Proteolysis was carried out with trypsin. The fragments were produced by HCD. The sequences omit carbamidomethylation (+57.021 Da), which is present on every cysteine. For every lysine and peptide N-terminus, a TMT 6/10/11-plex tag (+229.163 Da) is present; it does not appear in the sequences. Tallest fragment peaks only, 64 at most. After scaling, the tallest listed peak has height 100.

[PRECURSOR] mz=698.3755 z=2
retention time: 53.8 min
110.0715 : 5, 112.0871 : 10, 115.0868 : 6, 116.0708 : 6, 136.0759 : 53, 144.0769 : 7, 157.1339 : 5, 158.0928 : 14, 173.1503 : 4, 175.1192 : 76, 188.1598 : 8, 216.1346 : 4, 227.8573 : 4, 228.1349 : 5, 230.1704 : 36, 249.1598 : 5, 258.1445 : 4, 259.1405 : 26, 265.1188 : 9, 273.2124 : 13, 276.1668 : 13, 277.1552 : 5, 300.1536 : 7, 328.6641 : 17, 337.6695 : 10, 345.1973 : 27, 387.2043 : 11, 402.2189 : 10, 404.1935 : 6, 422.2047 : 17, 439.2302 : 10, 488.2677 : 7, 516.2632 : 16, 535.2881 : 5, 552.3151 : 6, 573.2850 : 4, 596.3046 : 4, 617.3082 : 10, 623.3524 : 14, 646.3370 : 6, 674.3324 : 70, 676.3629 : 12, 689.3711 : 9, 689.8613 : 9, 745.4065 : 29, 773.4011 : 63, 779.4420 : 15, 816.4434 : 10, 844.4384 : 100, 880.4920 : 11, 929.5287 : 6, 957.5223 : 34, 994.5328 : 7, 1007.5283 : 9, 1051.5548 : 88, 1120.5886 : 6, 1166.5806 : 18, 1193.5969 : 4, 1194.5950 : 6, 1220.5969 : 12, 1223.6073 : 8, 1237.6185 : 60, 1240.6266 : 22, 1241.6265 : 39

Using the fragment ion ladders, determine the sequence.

The 2+ precursor at m/z 698.3755 corresponds to a neutral mass of 1394.736 Da.

The y ladder begins at 19.018 (water plus a proton) and is read from the C-terminus:
y1 175.1192: +156.1014 = R
y2 276.1668: +101.0476 = T
y3 439.2302: +163.0634 = Y
y4 552.3151: +113.0849 = L/I
y5 623.3524: +71.0373 = A
y? 779.4420: +156.0896 = maybe R, or G + V; order not shown
y? 880.4920: +101.0500 = T
y? 994.5328: +114.0408 = N
y? 1051.5548: +57.0220 = G
Intact peptide (MH+) less the final y ion: 344.19 = D with the terminal +229.16

b series | from N-terminus | start H+ (1.007):
b1 345.1973: +344.1900 = D with the terminal +229.16
b2 402.2189: +57.0216 = G
b3 516.2632: +114.0443 = N
b4 617.3082: +101.0450 = T
b5 674.3324: +57.0242 = G
b6 773.4011: +99.0687 = V
b7 844.4384: +71.0373 = A
b8 957.5223: +113.0839 = L/I
b9 1120.5886: +163.0663 = Y
Beyond the last b ion, up to the whole peptide (MH+, less water): 257.14 = maybe R + T; order not shown

Answer: the peptide is DGNTGVALYTR, with calculated mass 1394.736 Da. The masses do not tell L from I, so that choice is not read from the ladders.

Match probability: 99%
Assignments:
| m/z | ion |
|---|---|
| 175.12 | y1 |
| 276.17 | y2 |
| 439.23 | y3 |
| 552.32 | y4 |
| 623.35 | y5 |
| 779.44 | y7 |
| 880.49 | y8 |
| 994.53 | y9 |
| 1051.55 | y10 |
| 345.20 | b1 |
| 402.22 | b2 |
| 516.26 | b3 |
| 617.31 | b4 |
| 674.33 | b5 |
| 773.40 | b6 |
| 844.44 | b7 |
| 957.52 | b8 |
| 1120.59 | b9 |
| 158.09 | y1-NH3 |
| 259.14 | y2-NH3 |
| 422.20 | y3-NH3 |
| 535.29 | y4-NH3 |
| 488.27 | a3 |
| 646.34 | a5 |
| 745.41 | a6 |
| 816.44 | a7 |
| 929.53 | a8 |
| 689.37 | precursor-H2O 2+ |
| 689.86 | precursor-NH3 2+ |
| 228.13 | internal GVA |
| 249.16 | internal LY-CO |
| 258.14 | internal TGV |
| 265.12 | internal YT |
| 277.16 | internal LY |
| 112.09 | imm(R-NH3) |
| 136.08 | imm(Y) |
| 230.17 | cleaved tag |